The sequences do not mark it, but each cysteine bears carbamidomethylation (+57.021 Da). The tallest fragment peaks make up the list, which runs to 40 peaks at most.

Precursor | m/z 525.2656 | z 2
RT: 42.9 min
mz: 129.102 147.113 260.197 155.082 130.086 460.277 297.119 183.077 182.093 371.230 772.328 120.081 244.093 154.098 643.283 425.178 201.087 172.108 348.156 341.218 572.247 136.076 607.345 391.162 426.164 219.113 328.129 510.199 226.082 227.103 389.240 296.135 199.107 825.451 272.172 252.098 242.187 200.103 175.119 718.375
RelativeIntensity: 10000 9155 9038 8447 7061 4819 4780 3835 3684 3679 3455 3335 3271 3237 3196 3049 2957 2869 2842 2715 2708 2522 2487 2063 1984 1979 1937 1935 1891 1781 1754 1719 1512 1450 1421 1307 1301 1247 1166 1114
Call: QANEFAELK 99%
Mods: none
Chemical formula: C46H72N12O16
Theoretical neutral mass: 1048.5189 Da
Precursor mass error: -2.2 ppm
Share of listed intensity explained: 77%
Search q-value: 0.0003
Protein: Pyruvate, phosphate dikinase (TDE_0844, Q73PF5)
Organism: Treponema denticola
Precursor neutral mass: 1048.517 Da
Order not shown by the fragments: Q1-A2, N3-E4
Fragment assignments: [(120.08, "Imm-F"), (129.10, "y1-H2O"), (130.09, "y1-NH3"), (147.11, "y1"), (172.11, "a2"), (182.09, "b2-H2O"), (183.08, "b2-NH3"), (200.10, "b2"), (201.09, "int(AE)"), (219.11, "int(FA)"), (226.08, "int(NE-H2O)"), (242.19, "y2-H2O"), (244.09, "int(NE)"), (260.20, "y2"), (296.14, "b3-H2O"), (297.12, "b3-NH3"), (348.16, "int(EFA)"), (371.23, "y3-H2O"), (389.24, "y3"), (391.16, "int(NEF)"), (425.18, "b4-H2O"), (426.16, "b4-NH3"), (460.28, "y4"), (572.25, "b5-H2O"), (607.35, "y5"), (643.28, "b6-H2O"), (718.38, "y6-H2O"), (772.33, "b7-H2O")]

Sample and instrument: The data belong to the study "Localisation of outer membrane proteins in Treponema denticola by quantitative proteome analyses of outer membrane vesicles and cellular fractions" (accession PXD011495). The analysed material came from Treponema denticola ATCC 35405. The sample: strain: ATCC 35405. Digestion: trypsin. Fragment spectra were generated by HCD and measured on Q Exactive.